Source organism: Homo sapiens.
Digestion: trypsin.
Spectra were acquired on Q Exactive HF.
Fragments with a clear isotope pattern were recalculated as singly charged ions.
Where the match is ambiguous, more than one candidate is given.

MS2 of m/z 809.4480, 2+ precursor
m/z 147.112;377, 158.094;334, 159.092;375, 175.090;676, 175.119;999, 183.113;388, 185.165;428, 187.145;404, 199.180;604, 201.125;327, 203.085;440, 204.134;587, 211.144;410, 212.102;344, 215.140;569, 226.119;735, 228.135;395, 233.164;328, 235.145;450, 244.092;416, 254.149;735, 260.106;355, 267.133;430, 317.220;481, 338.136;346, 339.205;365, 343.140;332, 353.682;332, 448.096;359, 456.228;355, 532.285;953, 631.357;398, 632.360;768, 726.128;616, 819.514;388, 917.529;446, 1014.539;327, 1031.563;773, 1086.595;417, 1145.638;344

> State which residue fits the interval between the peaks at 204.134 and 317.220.
A difference of 113.086 is observed; it matches leucine or isoleucine (L/I), residue mass 113.084.

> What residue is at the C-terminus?
Lysine [K].

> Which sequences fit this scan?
{"AMGTLLNTAISEVIGK": "near certain"}

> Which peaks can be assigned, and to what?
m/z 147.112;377 y1, 158.094;334 ?, 159.092;375 ?, 175.090;676 a2, 175.119;999 ?, 183.113;388 ?, 185.165;428 ?, 187.145;404 ?, 199.180;604 ?, 201.125;327 ?, 203.085;440 b2, 204.134;587 y2, 211.144;410 ?, 212.102;344 ?, 215.140;569 ?, 226.119;735 ?, 228.135;395 ?, 233.164;328 ?, 235.145;450 ?, 244.092;416 ?, 254.149;735 ?, 260.106;355 b3, 267.133;430 ?, 317.220;481 y3, 338.136;346 ?, 339.205;365 ?, 343.140;332 b4-H2O, 353.682;332 ?, 448.096;359 ?, 456.228;355 b5-H2O, 532.285;953 ?, 631.357;398 ?, 632.360;768 y6, 726.128;616 ?, 819.514;388 ?, 917.529;446 y9, 1014.539;327 y10-NH3, 1031.563;773 y10, 1086.595;417 ?, 1145.638;344 ?